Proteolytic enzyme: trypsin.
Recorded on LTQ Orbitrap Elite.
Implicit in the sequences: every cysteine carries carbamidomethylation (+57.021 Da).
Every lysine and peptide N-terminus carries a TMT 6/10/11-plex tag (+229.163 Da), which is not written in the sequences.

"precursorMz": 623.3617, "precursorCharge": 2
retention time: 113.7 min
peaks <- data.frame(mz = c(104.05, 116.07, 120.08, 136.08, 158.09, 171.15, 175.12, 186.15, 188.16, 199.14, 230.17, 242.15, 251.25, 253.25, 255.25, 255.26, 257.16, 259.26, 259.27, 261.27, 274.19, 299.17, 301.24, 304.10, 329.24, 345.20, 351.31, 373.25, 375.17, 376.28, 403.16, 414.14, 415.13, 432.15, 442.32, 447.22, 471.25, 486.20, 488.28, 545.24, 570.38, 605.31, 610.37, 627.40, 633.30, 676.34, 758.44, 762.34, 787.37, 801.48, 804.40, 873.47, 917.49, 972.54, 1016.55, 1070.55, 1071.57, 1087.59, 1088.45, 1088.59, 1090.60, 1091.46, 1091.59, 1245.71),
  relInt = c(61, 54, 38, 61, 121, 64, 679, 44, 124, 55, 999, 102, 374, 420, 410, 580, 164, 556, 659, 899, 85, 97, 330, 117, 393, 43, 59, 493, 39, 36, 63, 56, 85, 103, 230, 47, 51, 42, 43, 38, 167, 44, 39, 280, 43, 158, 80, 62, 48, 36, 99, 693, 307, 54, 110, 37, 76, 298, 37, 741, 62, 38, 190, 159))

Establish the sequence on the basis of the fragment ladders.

The precursor is at m/z 623.3617, its charge is 2+, and its neutral mass is 1244.709 Da.

Take water plus a proton (19.018) as the start and read the y series from the C-terminus:
y1 175.12: +156.10 = R
y2 274.19: +99.07 = V
y3 373.25: +99.06 = V
y4 488.28: +115.03 = D
y6 676.34: +188.06 = a gap that fits G + M, or S + T (order open)
y7 804.40: +128.06 = Q
y8 917.49: +113.09 = L/I
The gap from the last y ion to the whole peptide (MH+) is 328.23, which corresponds to V with the terminal +229.16

b series, read from the N-terminus, starting from a proton (1.007):
b1 329.24: +328.23 = V with the terminal +229.16
b2 442.32: +113.08 = L/I
b3 570.38: +128.06 = Q
b4 627.40: +57.02 = G
b5 758.44: +131.04 = M
b6 873.47: +115.03 = D
b7 972.54: +99.07 = V
How far from the last b ion to MH+ minus water? 255.17 = a gap that fits R + V (order open)

The peptide assignment is VLQGMDVVR, for which the calculated mass is 1244.711 Da. These steps cannot tell L from I.

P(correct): 99%
Peak annotations:
104.05,imm M
158.09,y1-NH3
175.12,y1
230.17,intact tag
257.16,y2-NH3
274.19,y2
299.17,internal-LQG
301.24,a1
304.10,internal-GMD
329.24,b1
373.25,y3
403.16,internal-GMDV
432.15,internal-QGMD
442.32,b2
471.25,y4-NH3
488.28,y4
570.38,b3
610.37,b4-NH3
627.40,b4
676.34,y6
758.44,b5
787.37,y7-NH3
804.40,y7
873.47,b6
917.49,y8
972.54,b7
1245.71,precursor